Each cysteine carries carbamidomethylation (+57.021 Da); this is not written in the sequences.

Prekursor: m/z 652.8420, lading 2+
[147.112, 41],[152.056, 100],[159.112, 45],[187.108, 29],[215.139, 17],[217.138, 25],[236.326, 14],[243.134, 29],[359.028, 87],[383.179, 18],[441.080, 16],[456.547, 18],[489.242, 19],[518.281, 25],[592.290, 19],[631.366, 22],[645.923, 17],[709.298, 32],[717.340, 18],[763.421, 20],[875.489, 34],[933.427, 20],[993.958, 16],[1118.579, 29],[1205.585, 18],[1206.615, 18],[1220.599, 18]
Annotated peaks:
  147.112 y1
  518.281 y4
  631.366 y5
  875.489 y7
  1118.579 y9
  1205.585 y10
  187.108 b2
  159.112 a2
Top candidate: VSDQLMLELEK, 99%
Molecular formula: C56H97N13O20S
Monoisotopic mass: 1303.6694 Da
Mass error: +0.1 ppm
Intensity explained: 32%
Bond coverage: 6 of 10
Taxon: Caenorhabditis elegans

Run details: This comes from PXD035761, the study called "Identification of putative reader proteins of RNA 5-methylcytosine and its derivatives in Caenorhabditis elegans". The sample under study is from Caenorhabditis elegans. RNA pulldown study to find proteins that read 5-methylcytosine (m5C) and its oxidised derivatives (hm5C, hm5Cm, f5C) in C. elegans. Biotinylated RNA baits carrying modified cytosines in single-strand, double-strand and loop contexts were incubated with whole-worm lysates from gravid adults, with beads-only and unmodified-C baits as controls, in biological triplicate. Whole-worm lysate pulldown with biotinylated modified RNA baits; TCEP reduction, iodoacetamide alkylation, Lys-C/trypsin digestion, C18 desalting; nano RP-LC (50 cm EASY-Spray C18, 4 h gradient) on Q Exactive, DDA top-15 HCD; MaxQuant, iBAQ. Sample conditions: material: whole worm lysate, RNA bait pulldown; time: gravid adult; medium: NGM plates with E. coli HB101. The digestion used trypsin. Acquisition was done on Q Exactive. Fragment m/z values are singly charged equivalents where a charge could be assigned, and as recorded otherwise.